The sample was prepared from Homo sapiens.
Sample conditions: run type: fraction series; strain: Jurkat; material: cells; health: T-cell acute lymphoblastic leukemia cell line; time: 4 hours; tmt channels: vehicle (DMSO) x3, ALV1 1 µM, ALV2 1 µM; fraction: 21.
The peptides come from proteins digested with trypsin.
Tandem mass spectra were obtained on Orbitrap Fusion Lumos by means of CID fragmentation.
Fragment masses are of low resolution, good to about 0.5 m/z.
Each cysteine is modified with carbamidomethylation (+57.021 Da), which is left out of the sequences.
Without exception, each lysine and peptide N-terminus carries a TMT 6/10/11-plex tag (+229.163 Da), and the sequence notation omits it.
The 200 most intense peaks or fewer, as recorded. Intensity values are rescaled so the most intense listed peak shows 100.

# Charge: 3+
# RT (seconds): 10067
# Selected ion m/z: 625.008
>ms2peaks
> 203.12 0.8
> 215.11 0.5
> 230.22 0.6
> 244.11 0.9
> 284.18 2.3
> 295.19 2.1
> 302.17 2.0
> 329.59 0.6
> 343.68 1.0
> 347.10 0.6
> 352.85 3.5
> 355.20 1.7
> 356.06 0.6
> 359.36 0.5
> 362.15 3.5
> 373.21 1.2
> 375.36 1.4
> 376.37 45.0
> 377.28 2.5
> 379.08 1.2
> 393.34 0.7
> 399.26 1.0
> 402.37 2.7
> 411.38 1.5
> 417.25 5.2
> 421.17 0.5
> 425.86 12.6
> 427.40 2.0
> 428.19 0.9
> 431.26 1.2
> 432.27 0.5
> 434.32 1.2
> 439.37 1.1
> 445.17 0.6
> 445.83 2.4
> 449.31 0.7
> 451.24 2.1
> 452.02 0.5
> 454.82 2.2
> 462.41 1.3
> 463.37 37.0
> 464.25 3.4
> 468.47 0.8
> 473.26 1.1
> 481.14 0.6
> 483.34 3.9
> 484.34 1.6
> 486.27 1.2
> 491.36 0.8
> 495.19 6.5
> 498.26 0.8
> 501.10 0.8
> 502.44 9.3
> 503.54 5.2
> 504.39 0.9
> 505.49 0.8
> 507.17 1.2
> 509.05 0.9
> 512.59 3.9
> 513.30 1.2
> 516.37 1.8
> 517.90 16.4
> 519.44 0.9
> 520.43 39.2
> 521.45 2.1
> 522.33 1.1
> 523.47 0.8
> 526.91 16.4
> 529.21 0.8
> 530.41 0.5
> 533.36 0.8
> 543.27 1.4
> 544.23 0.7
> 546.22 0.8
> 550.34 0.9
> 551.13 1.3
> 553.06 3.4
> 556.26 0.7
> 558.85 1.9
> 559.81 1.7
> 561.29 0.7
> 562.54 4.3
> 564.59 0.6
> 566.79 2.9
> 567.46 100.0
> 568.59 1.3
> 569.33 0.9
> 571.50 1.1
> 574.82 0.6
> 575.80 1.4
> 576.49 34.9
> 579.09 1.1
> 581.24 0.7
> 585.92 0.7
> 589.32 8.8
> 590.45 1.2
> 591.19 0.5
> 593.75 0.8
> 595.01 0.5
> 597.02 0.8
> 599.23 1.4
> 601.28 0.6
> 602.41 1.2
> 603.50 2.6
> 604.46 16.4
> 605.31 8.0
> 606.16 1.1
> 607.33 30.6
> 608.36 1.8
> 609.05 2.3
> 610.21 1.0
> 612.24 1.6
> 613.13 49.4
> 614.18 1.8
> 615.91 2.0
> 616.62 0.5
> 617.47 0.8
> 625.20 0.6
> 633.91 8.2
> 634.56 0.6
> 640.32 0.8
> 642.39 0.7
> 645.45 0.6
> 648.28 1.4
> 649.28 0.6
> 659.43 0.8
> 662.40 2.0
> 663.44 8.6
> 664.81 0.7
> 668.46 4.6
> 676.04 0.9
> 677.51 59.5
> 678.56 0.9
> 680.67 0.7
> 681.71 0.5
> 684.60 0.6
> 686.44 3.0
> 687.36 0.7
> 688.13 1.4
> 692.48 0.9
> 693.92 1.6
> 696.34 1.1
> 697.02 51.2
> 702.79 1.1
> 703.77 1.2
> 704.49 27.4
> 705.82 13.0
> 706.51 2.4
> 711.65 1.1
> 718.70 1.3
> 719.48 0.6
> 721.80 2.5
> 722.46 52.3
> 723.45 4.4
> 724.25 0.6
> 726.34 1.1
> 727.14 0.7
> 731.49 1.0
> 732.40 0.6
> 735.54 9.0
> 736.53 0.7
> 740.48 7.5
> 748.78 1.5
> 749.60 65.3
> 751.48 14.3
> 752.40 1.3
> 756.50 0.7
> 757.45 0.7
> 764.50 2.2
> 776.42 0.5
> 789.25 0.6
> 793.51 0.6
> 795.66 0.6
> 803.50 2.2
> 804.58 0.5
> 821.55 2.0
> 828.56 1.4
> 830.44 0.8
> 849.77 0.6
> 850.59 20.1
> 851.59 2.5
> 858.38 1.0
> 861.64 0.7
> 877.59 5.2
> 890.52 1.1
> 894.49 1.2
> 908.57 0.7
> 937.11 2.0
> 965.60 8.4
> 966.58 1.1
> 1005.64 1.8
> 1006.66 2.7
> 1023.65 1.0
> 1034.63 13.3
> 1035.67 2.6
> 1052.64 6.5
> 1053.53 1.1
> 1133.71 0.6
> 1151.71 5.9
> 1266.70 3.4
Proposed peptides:
1) GFGIFVDSVDSGSK (99%)
Modified residues: only the fixed ones; Elemental formula: C79[13C]8H135N17[15N]2O26; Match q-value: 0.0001; Protein: Rap guanine nucleotide exchange factor 2 (RAPGEF2, Q9Y4G8); Taxon: Homo sapiens; Neutral mass: 1872.002 Da; Residues the ladder does not order: G1-I4
Fragment ions: 376.37 y1; 377.28 y1 isotope; 425.86 b6++; 445.83 y7-H2O++; 454.82 y7++; 463.37 y2; 464.25 y2 isotope; 483.34 b7++; 502.44 y3-H2O; 517.90 b8-H2O++; 520.43 y3; 521.45 y3 isotope; 526.91 b8++; 567.46 b9-H2O++; 576.49 b9++; 589.32 y4-H2O; 590.45 y4-H2O isotope; 604.46 b4; 605.31 b4 isotope; 607.33 y4; 608.36 y4 isotope; 633.91 b10++; 668.46 b11-H2O++; 677.51 b11++; 697.02 b12-H2O++; 704.49 y5-H2O; 705.82 b12++; 722.46 y5; 723.45 y5 isotope; 740.48 b13-H2O++; 749.60 b13++; 751.48 b5; 752.40 b5 isotope; 803.50 y6-H2O; 804.58 y6-H2O isotope; 850.59 b6; 851.59 b6 isotope; 965.60 b7; 966.58 b7 isotope; 1034.63 b8-H2O; 1035.67 b8-H2O isotope; 1052.64 b8; 1053.53 b8 isotope; 1151.71 b9; 1266.70 b10